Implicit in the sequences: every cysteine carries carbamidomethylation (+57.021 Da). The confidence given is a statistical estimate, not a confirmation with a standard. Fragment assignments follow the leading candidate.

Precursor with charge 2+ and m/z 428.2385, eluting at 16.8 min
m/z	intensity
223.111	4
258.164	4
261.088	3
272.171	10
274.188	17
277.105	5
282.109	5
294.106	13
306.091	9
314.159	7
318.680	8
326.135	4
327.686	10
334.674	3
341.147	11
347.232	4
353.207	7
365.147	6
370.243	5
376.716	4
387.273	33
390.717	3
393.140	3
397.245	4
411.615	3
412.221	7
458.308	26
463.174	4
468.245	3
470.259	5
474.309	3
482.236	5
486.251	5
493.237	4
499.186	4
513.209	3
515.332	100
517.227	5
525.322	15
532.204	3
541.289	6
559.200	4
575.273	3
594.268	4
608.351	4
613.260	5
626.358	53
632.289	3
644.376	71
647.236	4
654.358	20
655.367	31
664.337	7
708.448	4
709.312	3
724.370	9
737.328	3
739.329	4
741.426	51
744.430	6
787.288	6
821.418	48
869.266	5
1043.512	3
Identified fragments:
| m/z | ion |
|---|---|
| 274.188 | y2 |
| 341.147 | b3 |
| 370.243 | y3-NH3 |
| 387.273 | y3 |
| 458.308 | y4 |
| 468.245 | internal PEGAL |
| 515.332 | y5 |
| 626.358 | y6-H2O |
| 644.376 | y6 |
| 664.337 | b7-NH3 |
| 741.426 | y7 |
First choice: NPEGALVR
Assignment confidence: 99%
Monoisotopic mass: 854.4610 Da
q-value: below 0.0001
Source protein: DUF2892 domain-containing protein (SAMN05444388_10382, A0A1M7DX48)
Residues: 74-81
Measured neutral mass: 854.462 Da
Order not shown by the fragments: V7-R8

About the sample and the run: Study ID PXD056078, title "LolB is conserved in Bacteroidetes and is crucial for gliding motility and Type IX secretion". This one is from Flavobacterium johnsoniae. Digestion protease: trypsin. These spectra were measured on timsTOF Pro.